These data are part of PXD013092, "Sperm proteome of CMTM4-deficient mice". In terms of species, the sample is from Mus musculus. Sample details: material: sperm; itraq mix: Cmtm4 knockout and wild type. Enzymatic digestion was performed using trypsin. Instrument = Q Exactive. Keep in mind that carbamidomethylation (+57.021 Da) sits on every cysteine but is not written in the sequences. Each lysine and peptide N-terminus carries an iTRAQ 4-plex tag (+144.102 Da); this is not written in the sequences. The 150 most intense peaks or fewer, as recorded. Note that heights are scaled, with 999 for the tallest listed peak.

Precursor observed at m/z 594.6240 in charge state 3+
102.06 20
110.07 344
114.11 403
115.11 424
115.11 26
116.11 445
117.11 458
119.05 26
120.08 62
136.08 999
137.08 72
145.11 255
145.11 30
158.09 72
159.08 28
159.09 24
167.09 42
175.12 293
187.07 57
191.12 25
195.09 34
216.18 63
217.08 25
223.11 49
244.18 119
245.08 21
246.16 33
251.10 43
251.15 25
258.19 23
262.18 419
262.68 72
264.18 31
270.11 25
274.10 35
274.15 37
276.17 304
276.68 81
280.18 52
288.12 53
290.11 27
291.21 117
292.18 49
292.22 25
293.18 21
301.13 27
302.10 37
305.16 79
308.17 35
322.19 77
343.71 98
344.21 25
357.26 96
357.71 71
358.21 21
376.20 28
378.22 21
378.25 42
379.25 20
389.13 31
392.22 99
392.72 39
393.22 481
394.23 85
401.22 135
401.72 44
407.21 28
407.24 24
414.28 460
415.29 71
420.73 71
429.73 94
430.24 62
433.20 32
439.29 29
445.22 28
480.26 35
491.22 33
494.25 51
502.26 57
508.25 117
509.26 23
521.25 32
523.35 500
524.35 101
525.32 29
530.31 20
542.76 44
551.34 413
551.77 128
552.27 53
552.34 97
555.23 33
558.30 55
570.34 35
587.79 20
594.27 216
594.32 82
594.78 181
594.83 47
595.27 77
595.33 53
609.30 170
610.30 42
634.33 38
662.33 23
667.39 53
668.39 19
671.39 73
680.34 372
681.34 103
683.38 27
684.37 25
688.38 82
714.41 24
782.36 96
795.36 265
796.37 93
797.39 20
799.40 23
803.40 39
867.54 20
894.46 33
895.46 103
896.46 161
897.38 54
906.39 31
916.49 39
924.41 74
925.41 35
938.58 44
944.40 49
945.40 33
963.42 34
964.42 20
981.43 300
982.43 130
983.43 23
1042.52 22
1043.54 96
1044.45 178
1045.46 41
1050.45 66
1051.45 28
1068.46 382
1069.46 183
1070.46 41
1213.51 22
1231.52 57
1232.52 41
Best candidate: VIGHYSGEDATDAFR, 0.99
Chemical formula: C75[13C]3H116N21[15N]O26
Mass error: -0.0 ppm
Matched intensity: 75%
Backbone bonds with an ion: 14 of 14
Taxon: Mus musculus
Residues whose order the peaks leave open: none
Identified fragments:
y1: 175.12
y2: 322.19
y3: 393.22
y4: 508.25
y5: 609.30
y6: 680.34
y7: 795.36
y8: 924.41
y9: 981.43
y10: 1068.46
y11: 1231.52
b1: 244.18
b2: 357.26
b3: 414.28
b4: 551.34
b4^2+: 276.17
b5: 714.41
b5^2+: 357.71
b6^2+: 401.22
b7^2+: 429.73
b8^2+: 494.25
b9^2+: 551.77
y1-NH3: 158.09
y2-NH3: 305.16
y3-NH3: 376.20
y6-H2O: 662.33
y8-H2O: 906.39
y9-H2O: 963.42
y10-H2O: 1050.45
y11-H2O: 1213.51
b6-H2O^2+: 392.22
b7-H2O^2+: 420.73
b9-H2O^2+: 542.76
a1: 216.18
a4: 523.35
GE-CO internal: 159.08
GH-CO internal: 167.09
GE internal: 187.07
GH internal: 195.09
TD internal: 217.08
YS-CO internal: 223.11
ED internal: 245.08
YS internal: 251.10
DAT-H2O internal: 270.11
SGE internal: 274.10
DAT internal: 288.12
HY internal: 301.13
GED internal: 302.10
IGH internal: 308.17
SGED internal: 389.13
imm E: 102.06
imm H: 110.07
imm F: 120.08
imm Y: 136.08
intact tag: 145.11
reporter ion: 114.11
reporter ion: 115.11
reporter ion: 115.11
reporter ion: 116.11
reporter ion: 117.11
imm Y isotope: 137.08
b4^2+ isotope: 276.68
b5^2+ isotope: 358.21
b6-H2O^2+ isotope: 392.72
y3 isotope: 394.23
b6^2+ isotope: 401.72
b3 isotope: 415.29
b7^2+ isotope: 430.24
y4 isotope: 509.26
a4 isotope: 524.35
b9^2+ isotope: 552.27
b4 isotope: 552.34
y5 isotope: 610.30
y6 isotope: 681.34
y7 isotope: 796.37
y8 isotope: 925.41
y9-H2O isotope: 964.42
y9 isotope: 982.43
y9 2nd isotope: 983.43
y10-H2O isotope: 1051.45
y10 isotope: 1069.46
y10 2nd isotope: 1070.46
y11 isotope: 1232.52